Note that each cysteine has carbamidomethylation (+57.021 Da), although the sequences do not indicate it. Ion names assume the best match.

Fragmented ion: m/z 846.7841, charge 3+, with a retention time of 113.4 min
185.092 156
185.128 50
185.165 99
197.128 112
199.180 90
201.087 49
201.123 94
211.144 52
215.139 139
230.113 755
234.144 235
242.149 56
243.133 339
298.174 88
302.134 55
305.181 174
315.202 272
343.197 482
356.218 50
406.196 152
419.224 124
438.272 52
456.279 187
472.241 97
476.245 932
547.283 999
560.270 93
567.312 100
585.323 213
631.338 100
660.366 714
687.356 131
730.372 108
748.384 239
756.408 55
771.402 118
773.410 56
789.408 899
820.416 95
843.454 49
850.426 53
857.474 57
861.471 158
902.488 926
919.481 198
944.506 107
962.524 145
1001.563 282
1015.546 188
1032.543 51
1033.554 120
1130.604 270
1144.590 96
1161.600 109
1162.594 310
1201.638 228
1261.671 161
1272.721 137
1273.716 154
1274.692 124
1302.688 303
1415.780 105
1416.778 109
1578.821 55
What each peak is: 234.144 = y2 +SK | 305.181 = y3 +A | 419.224 = y4 +N | 476.245 = y5 +G | 547.283 = y6 +A | 660.366 = y7 +L | 789.408 = y8 +E | 902.488 = y9 +L | 1001.563 = y10 +V | 1130.604 = y11 +E | 1201.638 = y12 +A | 1302.688 = y13 +T | 1415.780 = y14 +L | 1578.821 = y15 +Y | 230.113 = y5-NH3^2 | 771.402 = y8-H2O | 185.128 = a2 | 197.128 = internal LT-H2O | 201.087 = internal AE | 215.139 = internal LT | 242.149 = internal LAG | 243.133 = internal LE | 302.134 = internal TAE | 343.197 = internal SAAI | 356.218 = internal ILE | 406.196 = internal LEY | 1416.778 = y14 13C
Possible peptides:
- [Acetyl]-AVYSAAILEYLTAEVLELAGNASK: 99%
Precursor mass error: +1.6 ppm
Matched intensity: 65%
Order not shown by the fragments: A1-E9, S23-K24

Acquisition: Sample organism: Homo sapiens. Sample details: material: lung tissue; clinical group: lung adenocarcinoma tumor; method: nanoLC-MS/MS, Q Exactive Plus, data-dependent, label-free. Fragmentation type: HCD.